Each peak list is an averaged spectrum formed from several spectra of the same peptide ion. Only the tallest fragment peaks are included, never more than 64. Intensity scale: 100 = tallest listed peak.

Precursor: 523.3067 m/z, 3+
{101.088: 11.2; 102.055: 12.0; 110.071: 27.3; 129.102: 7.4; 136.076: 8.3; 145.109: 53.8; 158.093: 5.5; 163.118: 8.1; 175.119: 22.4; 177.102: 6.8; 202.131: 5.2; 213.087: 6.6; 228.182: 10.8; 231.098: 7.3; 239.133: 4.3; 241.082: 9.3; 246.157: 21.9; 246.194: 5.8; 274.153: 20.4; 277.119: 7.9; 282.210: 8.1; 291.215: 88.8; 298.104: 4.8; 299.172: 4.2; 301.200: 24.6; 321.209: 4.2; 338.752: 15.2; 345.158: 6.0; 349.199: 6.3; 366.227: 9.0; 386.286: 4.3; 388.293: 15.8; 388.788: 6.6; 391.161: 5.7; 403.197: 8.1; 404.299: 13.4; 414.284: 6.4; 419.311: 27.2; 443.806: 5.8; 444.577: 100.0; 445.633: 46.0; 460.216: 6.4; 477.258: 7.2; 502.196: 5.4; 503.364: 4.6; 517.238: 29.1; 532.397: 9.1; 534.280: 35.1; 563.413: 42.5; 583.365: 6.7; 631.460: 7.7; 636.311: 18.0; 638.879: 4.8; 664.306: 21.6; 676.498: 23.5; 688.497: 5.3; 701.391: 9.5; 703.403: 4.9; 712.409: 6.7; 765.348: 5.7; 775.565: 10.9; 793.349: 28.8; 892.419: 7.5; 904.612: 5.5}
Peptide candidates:
#1 (+144.10)-EEGGFEVIK(+144.10)K(+144.10) - 99%
Mods: an iTRAQ 4-plex tag on the N-terminus, an iTRAQ 4-plex tag on K9 and an iTRAQ 4-plex tag on K10 | Elemental formula: C63[13C]9H118N15[15N]3O20 | Calculated monoisotopic mass: 1566.8983 Da | Share of listed intensity explained: 46% | Cleavages seen: 9 of 9 | Protein: Glutamine synthetase, chloroplastic/mitochondrial (GLN2, Q43127) | Protein's organism: Arabidopsis thaliana
Ions assigned: [(102.055, "imm(E)"), (145.109, "intact tag"), (246.157, "a1"), (274.153, "b1"), (282.210, "y2^2+"), (291.215, "y1"), (338.752, "y3^2+"), (391.161, "int(EGGF)"), (403.197, "b2"), (443.806, "y5-18^2+"), (460.216, "b3"), (517.238, "b4"), (563.413, "y2"), (583.365, "y8^2+"), (636.311, "a5"), (638.879, "y9-18^2+"), (664.306, "b5"), (676.498, "y3"), (765.348, "a6"), (775.565, "y4"), (793.349, "b6"), (892.419, "b7"), (904.612, "y5")]

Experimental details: Taxon: Arabidopsis thaliana. MS2 fragmentation method: HCD.